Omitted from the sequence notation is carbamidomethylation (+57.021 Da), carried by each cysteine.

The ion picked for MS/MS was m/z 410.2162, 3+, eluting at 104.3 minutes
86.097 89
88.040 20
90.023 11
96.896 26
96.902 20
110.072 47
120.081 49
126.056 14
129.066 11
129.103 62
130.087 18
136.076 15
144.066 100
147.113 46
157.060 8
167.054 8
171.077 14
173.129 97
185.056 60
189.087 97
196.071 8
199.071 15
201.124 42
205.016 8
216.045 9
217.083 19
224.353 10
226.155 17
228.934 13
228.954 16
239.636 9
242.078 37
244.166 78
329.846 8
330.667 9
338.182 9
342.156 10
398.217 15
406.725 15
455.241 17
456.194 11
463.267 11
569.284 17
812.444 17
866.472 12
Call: DTSLNGFHIPK (99%)
Theoretical neutral mass: 1227.6248 Da; Share of listed intensity explained: 63%; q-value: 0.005; Taxon: Mus musculus; Precursor neutral mass: 1227.627 Da
Explained peaks:
ion	m/z
immonium L/I	86.097
a1	88.040
immonium H	110.072
immonium F	120.081
y1-H2O	129.103
y1-NH3	130.087
y1	147.113
SL-CO internal	173.129
a2	189.087
b2-H2O	199.071
SL internal	201.124
b2	217.083
y2-H2O	226.155
y2	244.166
GFH internal	342.156
FHI internal	398.217
y7++	406.725
GFHI internal	455.241
y8++	463.267
y7	812.444

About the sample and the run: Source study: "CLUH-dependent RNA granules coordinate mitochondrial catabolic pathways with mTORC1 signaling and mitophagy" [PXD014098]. The sample was taken from Mus musculus. The sample: material: primary hepatocytes; genotype: liver-specific Cluh knockout. Protein cleavage by trypsin. The mass spectrometer used was Q Exactive, with HCD as the fragmentation method.